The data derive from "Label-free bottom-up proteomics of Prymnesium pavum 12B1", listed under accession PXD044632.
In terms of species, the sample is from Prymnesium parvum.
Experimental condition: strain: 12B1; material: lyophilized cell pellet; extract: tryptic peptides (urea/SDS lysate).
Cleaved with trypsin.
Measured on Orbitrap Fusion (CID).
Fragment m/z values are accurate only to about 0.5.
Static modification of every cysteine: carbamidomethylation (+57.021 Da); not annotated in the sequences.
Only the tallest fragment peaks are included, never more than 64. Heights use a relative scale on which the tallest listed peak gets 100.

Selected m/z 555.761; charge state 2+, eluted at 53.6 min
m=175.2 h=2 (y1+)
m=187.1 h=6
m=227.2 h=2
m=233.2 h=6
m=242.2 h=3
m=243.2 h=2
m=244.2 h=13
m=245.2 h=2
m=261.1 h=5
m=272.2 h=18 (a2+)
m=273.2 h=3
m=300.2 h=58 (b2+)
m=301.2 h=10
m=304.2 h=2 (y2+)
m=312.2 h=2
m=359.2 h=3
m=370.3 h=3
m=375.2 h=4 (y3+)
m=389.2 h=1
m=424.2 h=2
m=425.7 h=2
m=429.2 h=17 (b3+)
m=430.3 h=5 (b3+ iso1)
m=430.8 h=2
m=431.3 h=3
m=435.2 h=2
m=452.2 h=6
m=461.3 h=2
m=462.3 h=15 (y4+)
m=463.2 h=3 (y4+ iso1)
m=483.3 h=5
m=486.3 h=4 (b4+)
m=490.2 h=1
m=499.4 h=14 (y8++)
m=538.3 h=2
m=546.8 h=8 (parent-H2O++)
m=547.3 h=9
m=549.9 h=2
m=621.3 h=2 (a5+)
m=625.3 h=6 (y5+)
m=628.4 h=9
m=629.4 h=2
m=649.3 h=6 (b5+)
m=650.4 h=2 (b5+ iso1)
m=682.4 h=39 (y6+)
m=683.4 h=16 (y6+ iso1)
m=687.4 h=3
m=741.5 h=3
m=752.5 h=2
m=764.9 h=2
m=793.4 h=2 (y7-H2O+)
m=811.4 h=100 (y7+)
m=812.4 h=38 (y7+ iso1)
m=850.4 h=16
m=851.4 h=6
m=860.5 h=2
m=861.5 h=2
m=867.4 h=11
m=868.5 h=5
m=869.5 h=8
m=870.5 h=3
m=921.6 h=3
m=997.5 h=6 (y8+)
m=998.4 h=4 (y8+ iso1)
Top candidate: IWEGYSAER
Confidence: high
Modified residues: none; Calculated mass: 1109.5142 Da; Bond coverage: 8 of 8; Source protein: Uncharacterized protein (AB1Y20_012749, A0AB34IIR4); Residues: 610-618; Taxon: Prymnesium parvum; Precursor neutral mass: 1109.507 Da